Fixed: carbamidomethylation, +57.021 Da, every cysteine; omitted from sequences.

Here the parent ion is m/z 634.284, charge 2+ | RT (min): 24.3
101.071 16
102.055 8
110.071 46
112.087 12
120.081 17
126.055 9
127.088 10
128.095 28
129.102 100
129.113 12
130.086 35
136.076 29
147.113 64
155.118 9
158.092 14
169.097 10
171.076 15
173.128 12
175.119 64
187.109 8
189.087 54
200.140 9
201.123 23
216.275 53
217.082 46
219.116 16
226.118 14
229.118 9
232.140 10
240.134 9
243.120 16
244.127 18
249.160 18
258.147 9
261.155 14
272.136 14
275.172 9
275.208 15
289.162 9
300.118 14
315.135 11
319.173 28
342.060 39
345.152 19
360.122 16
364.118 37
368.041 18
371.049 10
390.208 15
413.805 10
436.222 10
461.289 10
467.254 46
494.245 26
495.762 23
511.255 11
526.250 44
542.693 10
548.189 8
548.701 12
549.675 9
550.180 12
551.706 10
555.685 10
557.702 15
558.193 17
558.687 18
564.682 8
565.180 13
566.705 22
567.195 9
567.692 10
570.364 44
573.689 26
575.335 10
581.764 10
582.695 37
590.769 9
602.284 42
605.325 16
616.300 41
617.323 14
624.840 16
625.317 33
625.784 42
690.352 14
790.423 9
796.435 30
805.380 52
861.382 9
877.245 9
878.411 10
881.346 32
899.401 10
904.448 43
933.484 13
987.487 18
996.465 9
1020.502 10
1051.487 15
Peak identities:
m/z 147.113: y1 +K
m/z 275.208: y2 +K
m/z 461.289: y3 +W
m/z 575.335: y4 +N
m/z 690.352: y5 +D
m/z 805.380: y6 +D
m/z 904.448: y7 +V
m/z 1051.487: y8 +M(ox)
m/z 526.250: y8²⁺
m/z 590.769: y9²⁺ +E
m/z 217.082: b2 +SE
m/z 364.118: b3 +M(ox)
m/z 129.102: y1-H2O
m/z 130.086: y1-NH3
m/z 987.487: y8-CH4SO
m/z 494.245: y8-CH4SO²⁺
m/z 581.764: y9-H2O²⁺
m/z 300.118: b3-CH4SO
m/z 189.087: a2
m/z 602.284: precursor-CH4SO²⁺
m/z 102.055: Imm-E
Top candidate: SEM(ox)VDDNWKK
Conf.: almost certain
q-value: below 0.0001
Precursor neutral mass: 1266.553 Da
Order taken from the database: none

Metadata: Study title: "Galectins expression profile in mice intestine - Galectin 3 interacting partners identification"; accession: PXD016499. The biological material was derived from Mus musculus. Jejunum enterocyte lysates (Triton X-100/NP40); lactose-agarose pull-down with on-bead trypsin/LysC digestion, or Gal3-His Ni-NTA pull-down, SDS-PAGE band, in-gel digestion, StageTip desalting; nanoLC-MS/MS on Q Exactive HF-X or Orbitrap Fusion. The sample: strain: C57BL/6; material: jejunum enterocytes. Proteolysis was carried out with trypsin. Note that fragmentation was by HCD.